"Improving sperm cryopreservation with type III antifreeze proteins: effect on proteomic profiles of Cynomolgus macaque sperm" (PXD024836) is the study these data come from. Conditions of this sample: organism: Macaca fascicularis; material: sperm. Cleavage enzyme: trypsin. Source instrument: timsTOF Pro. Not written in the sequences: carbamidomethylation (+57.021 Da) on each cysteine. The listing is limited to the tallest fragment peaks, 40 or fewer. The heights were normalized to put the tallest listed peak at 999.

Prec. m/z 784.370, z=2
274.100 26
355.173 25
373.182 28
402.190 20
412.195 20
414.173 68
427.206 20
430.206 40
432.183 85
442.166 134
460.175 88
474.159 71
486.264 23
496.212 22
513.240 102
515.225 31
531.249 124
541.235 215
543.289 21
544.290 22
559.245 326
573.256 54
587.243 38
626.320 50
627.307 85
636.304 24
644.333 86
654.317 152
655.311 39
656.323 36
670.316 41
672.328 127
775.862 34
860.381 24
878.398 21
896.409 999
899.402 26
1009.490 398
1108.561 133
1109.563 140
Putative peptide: EGSWVIPESCLYK
Chance of being right: 0.90
Lower-ranked matches: n/a
Mods: only the fixed ones
Explained intensity: 84%
Backbone bonds with an ion: 5 of 12
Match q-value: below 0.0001
Precursor neutral mass: 1566.725 Da
Order taken from the database: E1-S3, P7-E8, S9-K13
Identified fragments: 274.100 -> b(3), 355.173 -> int. SWV-H2O, 373.182 -> int. SWV, 430.206 -> int. GSWV, 432.183 -> a(4), 442.166 -> b(4)-H2O, 460.175 -> b(4), 474.159 -> int. PESC, 486.264 -> int. SWVI, 531.249 -> a(5), 541.235 -> b(5)-H2O, 559.245 -> b(5), 587.243 -> int. PESCL, 644.333 -> a(6), 654.317 -> b(6)-H2O, 670.316 -> y(5), 672.328 -> b(6), 775.862 -> precursor-NH3²⁺, 878.398 -> y(7)-H2O, 896.409 -> y(7), 1009.490 -> y(8), 1108.561 -> y(9), 1109.563 -> y(9) iso1